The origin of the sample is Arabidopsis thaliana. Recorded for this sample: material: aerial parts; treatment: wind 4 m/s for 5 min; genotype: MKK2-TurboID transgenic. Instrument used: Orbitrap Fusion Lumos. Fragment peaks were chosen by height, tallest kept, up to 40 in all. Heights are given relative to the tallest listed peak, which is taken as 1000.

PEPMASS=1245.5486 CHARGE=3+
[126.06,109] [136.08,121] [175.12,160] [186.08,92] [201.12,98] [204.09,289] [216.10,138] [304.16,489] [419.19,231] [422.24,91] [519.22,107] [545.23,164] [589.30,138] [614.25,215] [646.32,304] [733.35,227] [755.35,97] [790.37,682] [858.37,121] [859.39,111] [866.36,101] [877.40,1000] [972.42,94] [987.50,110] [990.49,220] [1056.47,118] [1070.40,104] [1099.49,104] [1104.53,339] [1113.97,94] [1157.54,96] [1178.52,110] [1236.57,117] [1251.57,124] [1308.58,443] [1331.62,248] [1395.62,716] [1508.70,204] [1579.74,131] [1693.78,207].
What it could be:
- NTSNQS(+79.97)PFNGGLNESSDLVNALSGM(+15.99)NLSGSGGLDER (0.95)
Modifications: phosphorylation on S6 and oxidation on M25 | Molecular formula: C147H237N46O64PS | Error: +2.1 ppm | Protein match: Pumilio homolog 2 (APUM2, Q9ZW06) | Protein positions: 298-333 | Organism: Arabidopsis thaliana | Measured neutral mass: 3733.624 Da | Order taken from the database: N1-T2, S3-Q5, S6-N9, G10-V19, G32-L33
Peak assignments:
[126.06,109] [unassigned] [136.08,121] [unassigned] [175.12,160] [y1] [186.08,92] [unassigned] [201.12,98] [LS internal] [204.09,289] [unassigned] [216.10,138] [b2] [304.16,489] [y2] [419.19,231] [y3] [422.24,91] [unassigned] [519.22,107] [unassigned] [545.23,164] [b5] [589.30,138] [y5] [614.25,215] [b6-H3PO4] [646.32,304] [y6] [733.35,227] [y7] [755.35,97] [unassigned] [790.37,682] [y8] [858.37,121] [b8-H3PO4] [859.39,111] [y9-H2O] [866.36,101] [unassigned] [877.40,1000] [y9] [972.42,94] [b9-H3PO4] [987.50,110] [unassigned] [990.49,220] [y10] [1056.47,118] [unassigned] [1070.40,104] [b9] [1099.49,104] [unassigned] [1104.53,339] [y11] [1113.97,94] [unassigned] [1157.54,96] [unassigned] [1178.52,110] [unassigned] [1236.57,117] [unassigned] [1251.57,124] [y12] [1308.58,443] [y13] [1331.62,248] [y14-CH4SO] [1395.62,716] [y14] [1508.70,204] [y15] [1579.74,131] [y16] [1693.78,207] [y17].